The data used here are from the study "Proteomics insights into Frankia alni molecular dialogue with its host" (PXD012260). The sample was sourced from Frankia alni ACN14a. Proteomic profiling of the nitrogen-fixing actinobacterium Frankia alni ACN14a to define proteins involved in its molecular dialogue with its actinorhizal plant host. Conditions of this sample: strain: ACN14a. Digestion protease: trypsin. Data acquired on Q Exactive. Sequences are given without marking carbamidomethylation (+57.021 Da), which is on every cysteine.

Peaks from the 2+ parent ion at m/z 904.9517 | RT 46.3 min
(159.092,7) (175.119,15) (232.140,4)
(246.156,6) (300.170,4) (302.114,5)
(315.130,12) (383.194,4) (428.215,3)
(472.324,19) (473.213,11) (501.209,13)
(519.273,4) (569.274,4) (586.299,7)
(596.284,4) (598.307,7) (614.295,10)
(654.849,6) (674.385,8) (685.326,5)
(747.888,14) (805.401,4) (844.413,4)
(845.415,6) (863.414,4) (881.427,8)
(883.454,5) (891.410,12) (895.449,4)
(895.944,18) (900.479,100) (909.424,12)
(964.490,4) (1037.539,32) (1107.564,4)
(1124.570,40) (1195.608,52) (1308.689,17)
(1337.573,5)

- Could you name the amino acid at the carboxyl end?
  Arginine, symbol R.

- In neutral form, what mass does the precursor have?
  Using (m/z − 1.00728) × 2, the mass is 1807.889 Da.

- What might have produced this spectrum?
  #1 AGADWLASHPESDLIAR: 99%

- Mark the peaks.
  159.092 (imm. W); 175.119 (y1); 246.156 (y2); 300.170 (int(WL)); 302.114 (int(DW)); 315.130 (b4); 472.324 (y4); 473.213 (a5); 501.209 (b5); 519.273 (y9++); 586.299 (a6); 596.284 (b6-H2O); 598.307 (y11++); 614.295 (b6); 654.849 (y12++); 674.385 (y6); 685.326 (b7); 747.888 (y13++); 805.401 (y14++); 881.427 (a9); 883.454 (y8-NH3); 891.410 (b9-H2O); 895.944 (prec-H2O++); 900.479 (y8); 909.424 (b9); 1037.539 (y9); 1124.570 (y10); 1195.608 (y11); 1308.689 (y12); 1337.573 (b13)

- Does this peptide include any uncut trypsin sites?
  No site was missed.

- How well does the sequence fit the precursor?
  The calculated m/z equals 904.9499; accordingly, the error equals +2.0 ppm.

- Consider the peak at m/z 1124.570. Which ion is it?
  m/z 1124.570 is y10: the last 10 residues (SHPESDLIAR), charge 1+.

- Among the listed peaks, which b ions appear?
  b4, b5, b6, b7, b9 and b13.